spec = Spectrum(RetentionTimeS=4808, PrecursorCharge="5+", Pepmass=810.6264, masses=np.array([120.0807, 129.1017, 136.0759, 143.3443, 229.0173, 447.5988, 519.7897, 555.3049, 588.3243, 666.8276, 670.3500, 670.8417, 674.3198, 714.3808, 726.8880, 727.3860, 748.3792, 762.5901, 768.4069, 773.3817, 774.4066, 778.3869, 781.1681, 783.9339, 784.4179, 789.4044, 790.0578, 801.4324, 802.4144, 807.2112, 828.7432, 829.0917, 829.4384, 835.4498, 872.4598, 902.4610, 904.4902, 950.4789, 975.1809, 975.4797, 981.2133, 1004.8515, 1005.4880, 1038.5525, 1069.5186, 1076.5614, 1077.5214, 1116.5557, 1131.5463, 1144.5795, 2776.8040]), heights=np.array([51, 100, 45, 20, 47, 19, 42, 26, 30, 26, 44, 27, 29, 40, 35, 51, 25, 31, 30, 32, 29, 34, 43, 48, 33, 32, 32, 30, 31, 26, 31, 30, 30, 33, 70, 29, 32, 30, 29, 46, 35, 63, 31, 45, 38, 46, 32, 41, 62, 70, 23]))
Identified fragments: 714.3808 (y6), 1038.5525 (y9 +PLN), 519.7897 (y9^2+), 555.3049 (y10^2+ +A), 670.3500 (y12^2+ +TE), 726.8880 (y13^2+ +L), 1116.5557 (y29^3+), 950.4789 (b7), 1144.5795 (b18^2+), 828.7432 (b20^3+ +PV), 807.2112 (precursor-17^5+), 120.0807 (imm. F), 136.0759 (imm. Y), 727.3860 (y13^2+ isotope)
Leading candidate: KIWHHTFYNELRVAPEEHPVLLTEAPLNPKANRE
Reliability: weak, 60%
Lower-ranked matches: none
Observed mass: 4048.096 Da

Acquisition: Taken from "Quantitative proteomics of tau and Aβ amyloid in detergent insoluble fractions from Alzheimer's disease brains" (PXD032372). The analysed material came from Homo sapiens. Experimental condition: material: frontal cortex; clinical group: Alzheimer's disease. Cleaved with Lys-N. Spectra were recorded on Orbitrap Eclipse using HCD fragmentation.